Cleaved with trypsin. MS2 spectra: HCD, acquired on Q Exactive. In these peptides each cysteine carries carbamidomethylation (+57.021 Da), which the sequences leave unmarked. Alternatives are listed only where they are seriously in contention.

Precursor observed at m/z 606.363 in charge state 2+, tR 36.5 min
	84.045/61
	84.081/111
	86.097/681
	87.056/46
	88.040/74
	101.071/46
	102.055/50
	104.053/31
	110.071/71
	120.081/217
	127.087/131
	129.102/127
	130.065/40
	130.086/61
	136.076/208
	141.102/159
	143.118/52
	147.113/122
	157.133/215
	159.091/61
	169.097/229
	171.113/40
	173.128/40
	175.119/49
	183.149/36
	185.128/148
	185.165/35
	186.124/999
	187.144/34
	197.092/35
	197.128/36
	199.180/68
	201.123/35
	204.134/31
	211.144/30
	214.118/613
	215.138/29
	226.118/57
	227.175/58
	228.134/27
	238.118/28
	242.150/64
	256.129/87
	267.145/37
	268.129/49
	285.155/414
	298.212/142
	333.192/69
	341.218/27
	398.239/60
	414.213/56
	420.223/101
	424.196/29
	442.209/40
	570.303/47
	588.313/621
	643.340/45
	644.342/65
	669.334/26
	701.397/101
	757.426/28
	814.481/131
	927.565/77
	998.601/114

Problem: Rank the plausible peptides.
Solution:
1. NVAILIPASWK (99%)

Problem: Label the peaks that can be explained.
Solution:
mz,ion
147.113,y1 +K
333.192,y2 +W
420.223,y3 +S
588.313,y5 +PA
701.397,y6 +I
814.481,y7 +L
927.565,y8 +I
998.601,y9 +A
214.118,b2 +NV
285.155,b3 +A
398.239,b4 +I
129.102,y1-H2O
130.086,y1-NH3
570.303,y5-H2O
197.092,b2-NH3
267.145,b3-H2O
268.129,b3-NH3
87.056,a1
186.124,a2
141.102,int PA-CO
143.118,int VA-CO
157.133,int AI-CO
169.097,int PA
171.113,int VA
183.149,int IP-CO
185.128,int AI
199.180,int IL-CO
211.144,int IP
227.175,int IL
238.118,int PAS-H2O
256.129,int PAS
298.212,int AIL
442.209,int PASW
84.081,immonium K-NH3
86.097,immonium L/I
159.091,immonium W

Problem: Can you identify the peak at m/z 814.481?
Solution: The peak at m/z 814.481 is the ion y7, which here means the last 7 residues (LIPASWK), charge 1+.